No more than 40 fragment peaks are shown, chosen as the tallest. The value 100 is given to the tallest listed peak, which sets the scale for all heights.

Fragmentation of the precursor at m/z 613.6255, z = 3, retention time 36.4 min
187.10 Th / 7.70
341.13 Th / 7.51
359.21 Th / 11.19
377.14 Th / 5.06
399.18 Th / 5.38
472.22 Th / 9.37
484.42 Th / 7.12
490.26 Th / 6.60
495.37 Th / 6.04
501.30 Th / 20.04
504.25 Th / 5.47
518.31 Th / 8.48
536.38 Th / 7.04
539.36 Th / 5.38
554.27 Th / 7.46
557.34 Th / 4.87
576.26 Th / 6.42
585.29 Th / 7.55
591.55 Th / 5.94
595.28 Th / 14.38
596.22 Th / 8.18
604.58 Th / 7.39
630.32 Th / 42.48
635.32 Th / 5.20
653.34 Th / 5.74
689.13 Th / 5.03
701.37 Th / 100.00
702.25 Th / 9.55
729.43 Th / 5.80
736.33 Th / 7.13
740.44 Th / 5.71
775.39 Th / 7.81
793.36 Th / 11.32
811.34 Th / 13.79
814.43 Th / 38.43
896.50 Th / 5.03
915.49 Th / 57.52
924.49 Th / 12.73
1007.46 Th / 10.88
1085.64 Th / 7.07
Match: ESC[Carbamidomethyl]IYTGITIAEYYR
Est. probability: 99%
Modified residues: carbamidomethylation on C3
Mass error: -0.5 ppm
Intensity explained: 72%
Observed mass: 1837.855 Da
Order not shown by the fragments: E1-C3, Y13-R15
What each peak is: 501.30: y3; 630.32: y4; 701.37: y5; 814.43: y6; 915.49: y7; 1085.64: y9; 377.14: b3; 490.26: b4; 653.34: b5; 811.34: b7; 924.49: b8; 359.21: b3-H2O; 472.22: b4-H2O; 635.32: b5-H2O; 736.33: b6-H2O; 793.36: b7-H2O; 1007.46: b9-H2O; 504.25: b9-H2O++; 702.25: y5 isotope

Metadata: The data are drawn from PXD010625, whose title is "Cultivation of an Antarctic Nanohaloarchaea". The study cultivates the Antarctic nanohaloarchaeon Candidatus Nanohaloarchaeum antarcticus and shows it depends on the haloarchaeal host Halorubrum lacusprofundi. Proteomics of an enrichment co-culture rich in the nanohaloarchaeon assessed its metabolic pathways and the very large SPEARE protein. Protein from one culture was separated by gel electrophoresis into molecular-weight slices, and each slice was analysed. Sample details: run type: fraction series; organism: Candidatus Nanohaloarchaeum antarcticus with Halorubrum lacusprofundi (enrichment co-culture); material: cells (whole cell protein extract); extract: SDS-PAGE gel slice, in-gel trypsin digest; fraction: gel slice 95-175 kDa. Digestion enzyme: trypsin. Spectra were acquired on Orbitrap Fusion Lumos. Fragments were measured at unit resolution, so match them within 0.5 m/z.